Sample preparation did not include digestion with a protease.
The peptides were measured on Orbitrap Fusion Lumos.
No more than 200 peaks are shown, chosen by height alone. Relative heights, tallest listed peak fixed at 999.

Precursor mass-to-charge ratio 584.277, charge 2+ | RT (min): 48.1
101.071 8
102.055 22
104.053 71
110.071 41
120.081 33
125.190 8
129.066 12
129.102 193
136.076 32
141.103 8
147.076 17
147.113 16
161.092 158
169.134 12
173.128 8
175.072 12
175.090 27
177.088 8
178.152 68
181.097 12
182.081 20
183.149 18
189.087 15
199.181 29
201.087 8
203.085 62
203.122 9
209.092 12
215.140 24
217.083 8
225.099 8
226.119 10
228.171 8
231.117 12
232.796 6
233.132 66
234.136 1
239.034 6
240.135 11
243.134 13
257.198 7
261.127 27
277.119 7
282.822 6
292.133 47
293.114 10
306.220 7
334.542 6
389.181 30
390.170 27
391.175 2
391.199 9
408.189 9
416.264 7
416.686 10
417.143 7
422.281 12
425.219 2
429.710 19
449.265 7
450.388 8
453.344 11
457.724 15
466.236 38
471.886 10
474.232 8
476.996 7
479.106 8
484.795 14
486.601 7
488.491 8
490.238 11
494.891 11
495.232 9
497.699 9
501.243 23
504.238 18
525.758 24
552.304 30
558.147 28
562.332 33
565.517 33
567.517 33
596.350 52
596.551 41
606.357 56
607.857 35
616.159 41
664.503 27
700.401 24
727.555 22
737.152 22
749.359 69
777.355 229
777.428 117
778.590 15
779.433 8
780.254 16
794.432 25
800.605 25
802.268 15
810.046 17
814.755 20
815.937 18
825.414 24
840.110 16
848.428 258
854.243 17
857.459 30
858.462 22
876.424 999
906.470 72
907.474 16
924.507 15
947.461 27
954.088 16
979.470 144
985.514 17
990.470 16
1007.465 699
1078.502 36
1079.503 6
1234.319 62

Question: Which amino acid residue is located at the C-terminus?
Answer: That is alanine (A).

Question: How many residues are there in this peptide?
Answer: Its length is 10 residues.

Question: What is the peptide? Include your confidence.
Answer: SEQREFVMAA
Reliability: high, 98%

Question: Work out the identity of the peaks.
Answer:
* 101.071 = Q immonium
* 102.055 = E immonium
* 104.053 = M immonium
* 120.081 = F immonium
* 161.092 = y2
* 175.090 = internal-MA-CO
* 189.087 = a2
* 203.085 = internal-MA
* 203.122 = internal-VM-CO
* 217.083 = b2
* 231.117 = internal-VM
* 277.119 = internal-EF
* 292.133 = y3
* 389.181 = b6^2
* 391.199 = y4
* 429.710 = b7-H2O^2
* 495.232 = b8-H2O^2
* 501.243 = b4
* 504.238 = b8^2
* 749.359 = a6
* 777.355 = b6
* 848.428 = a7
* 876.424 = b7
* 979.470 = a8
* 1007.465 = b8
* 1078.502 = b9
* 1079.503 = b9 iso1
Probably mixed in: M[Oxidation]IEPRTLQY (2+, m/z 583.80): y1 182.081, b2 261.127, b3 390.170, y6 777.428, b7 857.459, y7 906.470, b8 985.514